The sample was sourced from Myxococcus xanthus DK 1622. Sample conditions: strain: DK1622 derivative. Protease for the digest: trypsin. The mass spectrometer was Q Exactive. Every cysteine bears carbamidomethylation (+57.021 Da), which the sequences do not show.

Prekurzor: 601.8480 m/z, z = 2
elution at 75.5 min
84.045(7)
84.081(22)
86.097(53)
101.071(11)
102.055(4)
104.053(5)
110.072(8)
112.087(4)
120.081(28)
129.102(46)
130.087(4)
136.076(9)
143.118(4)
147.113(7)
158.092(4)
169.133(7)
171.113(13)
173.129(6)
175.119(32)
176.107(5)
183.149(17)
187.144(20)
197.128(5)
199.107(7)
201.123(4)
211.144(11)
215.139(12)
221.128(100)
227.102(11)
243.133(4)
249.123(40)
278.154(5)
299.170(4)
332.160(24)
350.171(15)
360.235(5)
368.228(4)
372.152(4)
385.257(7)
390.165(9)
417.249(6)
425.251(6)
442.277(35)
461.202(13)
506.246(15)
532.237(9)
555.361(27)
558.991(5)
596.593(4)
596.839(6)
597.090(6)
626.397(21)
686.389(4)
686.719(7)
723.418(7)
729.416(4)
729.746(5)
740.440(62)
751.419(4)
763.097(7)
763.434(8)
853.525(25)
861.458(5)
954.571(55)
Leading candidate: TFTINALGPLR [very high]
Mods: none; Calculated mass: 1201.6819 Da; Intensity explained: 68%; Backbone bonds with an ion: 8 of 10; Neutral mass: 1201.681 Da
Labelled peaks: 175.119: y1+; 385.257: y3+; 442.277: y4+; 555.361: y5+; 626.397: y6+; 740.440: y7+; 853.525: y8+; 954.571: y9+; 249.123: b2+; 350.171: b3+; 158.092: y1-NH3+; 368.228: y3-NH3+; 425.251: y4-NH3+; 723.418: y7-NH3+; 332.160: b3-H2O+; 221.128: a2+; 143.118: internal LG-CO; 171.113: internal LG; 183.149: internal PL-CO; 187.144: internal TI-CO; 197.128: internal TI-H2O; 211.144: internal PL; 215.139: internal TI; 299.170: internal INA; 86.097: immonium L/I; 112.087: immonium R-NH3; 120.081: immonium F